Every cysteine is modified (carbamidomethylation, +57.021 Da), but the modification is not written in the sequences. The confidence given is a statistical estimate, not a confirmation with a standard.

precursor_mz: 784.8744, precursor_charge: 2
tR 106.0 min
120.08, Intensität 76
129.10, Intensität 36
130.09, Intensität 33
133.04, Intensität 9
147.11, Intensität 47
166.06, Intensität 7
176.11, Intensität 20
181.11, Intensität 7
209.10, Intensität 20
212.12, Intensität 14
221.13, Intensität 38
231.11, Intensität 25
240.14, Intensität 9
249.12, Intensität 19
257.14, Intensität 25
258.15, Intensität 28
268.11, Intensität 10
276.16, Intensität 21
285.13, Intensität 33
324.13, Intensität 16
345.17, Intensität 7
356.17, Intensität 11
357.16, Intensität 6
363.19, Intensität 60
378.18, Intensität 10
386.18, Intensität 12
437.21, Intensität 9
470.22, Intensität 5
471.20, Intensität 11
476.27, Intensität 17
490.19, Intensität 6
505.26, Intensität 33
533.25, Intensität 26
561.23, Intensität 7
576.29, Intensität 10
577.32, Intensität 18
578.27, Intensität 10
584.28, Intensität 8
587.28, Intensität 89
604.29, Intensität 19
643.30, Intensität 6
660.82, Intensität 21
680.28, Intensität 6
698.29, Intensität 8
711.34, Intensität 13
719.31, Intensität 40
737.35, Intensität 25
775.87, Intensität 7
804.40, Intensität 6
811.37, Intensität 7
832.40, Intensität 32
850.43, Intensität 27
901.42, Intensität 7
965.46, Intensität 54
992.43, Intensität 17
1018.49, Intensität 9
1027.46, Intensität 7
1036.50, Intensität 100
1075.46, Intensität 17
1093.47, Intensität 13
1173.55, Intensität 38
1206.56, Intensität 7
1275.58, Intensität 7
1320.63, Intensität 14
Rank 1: FTFHADICTLSEK (high, 99%)
Mods: only the fixed ones
Precursor mass error: +0.1 ppm
Share of listed intensity explained: 91%
Bond coverage: 12 of 12
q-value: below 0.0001
Cleavage: one end was not made by the enzyme
Stretches of unproven order: none
Annotation: 120.08 immonium F | 129.10 y(1)-H2O | 130.09 y(1)-NH3 | 133.04 immonium C(cam) | 147.11 y(1) | 181.11 internal HA-CO | 209.10 internal HA | 221.13 a(2) | 231.11 b(2)-H2O | 249.12 b(2) | 257.14 internal FH-CO | 258.15 y(2)-H2O | 276.16 y(2) | 285.13 internal FH | 324.13 internal HAD | 345.17 y(3)-H2O | 356.17 internal FHA | 363.19 y(3) | 378.18 b(3)-H2O | 386.18 internal TFH | 437.21 internal HADI | 471.20 internal FHAD | 476.27 y(4) | 490.19 internal DICT | 505.26 a(4) | 533.25 b(4) | 576.29 a(5) | 577.32 y(5) | 578.27 y(10)-H2O++ | 587.28 y(10)++ | 604.29 b(5) | 660.82 y(11)++ | 711.34 y(12)++ | 719.31 b(6) | 737.35 y(6) | 775.87 precursor-H2O++ | 804.40 a(7) | 832.40 b(7) | 850.43 y(7) | 965.46 y(8) | 992.43 b(8) | 1018.49 y(9)-H2O | 1036.50 y(9) | 1075.46 b(9)-H2O | 1093.47 b(9) | 1173.55 y(10) | 1206.56 b(10) | 1275.58 b(11)-H2O | 1320.63 y(11)

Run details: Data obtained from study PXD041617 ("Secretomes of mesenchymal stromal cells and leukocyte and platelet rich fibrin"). Organism(s): Homo sapiens. Sample conditions: material: L-PRF conditioned medium; extract: conditioned medium, 3 kDa ultrafiltration. The sample was digested using trypsin. Tandem mass spectra were obtained on LTQ Orbitrap Elite by means of HCD fragmentation.